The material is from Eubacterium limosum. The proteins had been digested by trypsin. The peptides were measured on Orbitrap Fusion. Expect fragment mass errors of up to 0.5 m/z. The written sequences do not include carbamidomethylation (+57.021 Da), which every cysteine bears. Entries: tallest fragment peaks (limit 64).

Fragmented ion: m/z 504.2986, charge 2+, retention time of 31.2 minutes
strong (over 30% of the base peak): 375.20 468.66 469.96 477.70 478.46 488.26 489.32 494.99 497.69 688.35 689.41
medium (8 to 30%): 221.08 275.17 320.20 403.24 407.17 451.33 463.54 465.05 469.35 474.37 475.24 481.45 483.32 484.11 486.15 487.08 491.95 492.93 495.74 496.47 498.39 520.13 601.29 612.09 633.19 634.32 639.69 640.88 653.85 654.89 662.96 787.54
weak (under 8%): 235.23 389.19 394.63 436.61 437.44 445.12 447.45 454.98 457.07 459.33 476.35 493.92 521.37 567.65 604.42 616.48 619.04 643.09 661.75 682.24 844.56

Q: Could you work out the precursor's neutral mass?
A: In daltons, 1006.583, from (m/z − 1.00728) × 2.

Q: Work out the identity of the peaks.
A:
y3 +SIR 375.20
y4 +I 488.26
y5 +L 601.29
y6 +S 688.35
y7 +V 787.54
y8 +G 844.56
b2 +YG 221.08
b3 +V 320.20
b4 +S 407.17
b5 +L 520.13
b6 +I 633.19
b4-18 389.19
prec-18(2+) 494.99
b6+i 634.32
y6+i 689.41

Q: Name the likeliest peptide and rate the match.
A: YGVSLISIR - almost certain, 99%

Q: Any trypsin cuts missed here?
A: There are none.

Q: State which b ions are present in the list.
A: b2, b3, b4, b5 and b6.

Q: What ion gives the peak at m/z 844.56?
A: Ion y8 is the peak at m/z 844.56: the last 8 residues (GVSLISIR), charge 1+.